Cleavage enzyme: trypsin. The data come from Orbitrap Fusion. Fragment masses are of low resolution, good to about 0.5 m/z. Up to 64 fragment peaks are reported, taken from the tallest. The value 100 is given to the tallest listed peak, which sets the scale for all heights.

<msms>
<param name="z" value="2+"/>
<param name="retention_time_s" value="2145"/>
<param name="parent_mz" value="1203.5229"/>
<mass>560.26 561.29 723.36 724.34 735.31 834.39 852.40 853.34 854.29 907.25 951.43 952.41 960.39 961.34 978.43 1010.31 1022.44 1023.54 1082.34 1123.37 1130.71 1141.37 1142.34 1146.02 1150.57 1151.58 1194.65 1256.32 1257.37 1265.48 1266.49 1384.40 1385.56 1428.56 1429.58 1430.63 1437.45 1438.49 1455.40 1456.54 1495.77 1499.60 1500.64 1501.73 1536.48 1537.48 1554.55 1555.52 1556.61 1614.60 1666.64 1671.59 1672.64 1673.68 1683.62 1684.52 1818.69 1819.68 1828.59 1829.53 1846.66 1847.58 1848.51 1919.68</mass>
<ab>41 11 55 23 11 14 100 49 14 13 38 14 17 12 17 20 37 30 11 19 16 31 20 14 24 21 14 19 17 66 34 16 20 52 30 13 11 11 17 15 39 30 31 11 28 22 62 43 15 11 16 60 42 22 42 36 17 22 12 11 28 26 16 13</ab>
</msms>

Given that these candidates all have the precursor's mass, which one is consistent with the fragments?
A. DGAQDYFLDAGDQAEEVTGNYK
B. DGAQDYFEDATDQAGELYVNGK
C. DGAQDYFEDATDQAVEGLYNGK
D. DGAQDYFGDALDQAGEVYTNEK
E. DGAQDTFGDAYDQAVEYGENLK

Option: E; peptide: DGAQDTFGDAYDQAVEYGENLK. The b and y ion matches total 5 for A, 5 for B, 5 for C, 7 for D and 26 for E.

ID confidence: 0.99
Fragment ions: y5 560.26, y5 M+1 561.29, y6 723.36, y6 M+1 724.34, b7 735.31, y7-18 834.39, y7 852.40, y7 M+1 853.34, b9 907.25, y8 951.43, y8 M+1 952.41, b10-18 or y17^2 960.39, b10 978.43, y9 1022.44, y9 M+1 1023.54, b11-18 1123.37, b11 1141.37, b11 M+1 1142.34, y21^2 1146.02, y10 1150.57, y10 M+1 1151.58, precursor-18^2 1194.65, b12 1256.32, b12 M+1 1257.37, y11 1265.48, y11 M+1 1266.49, b13 1384.40, y12 1428.56, y12 M+1 1429.58, b14-18 1437.45, b14-17 1438.49, b14 1455.40, b14 M+1 1456.54, y13 1499.60, y13 M+1 1500.64, b15-18 1536.48, b15-18 M+1 1537.48, b15 1554.55, b15 M+1 1555.52, y14 1614.60, b16-17 1666.64, y15 1671.59, y15 M+1 1672.64, b16 1683.62, b16 M+1 1684.52, y16 1818.69, y16 M+1 1819.68, b17-18 1828.59, b17-18 M+1 1829.53, b17 1846.66, b17 M+1 1847.58, y17 1919.68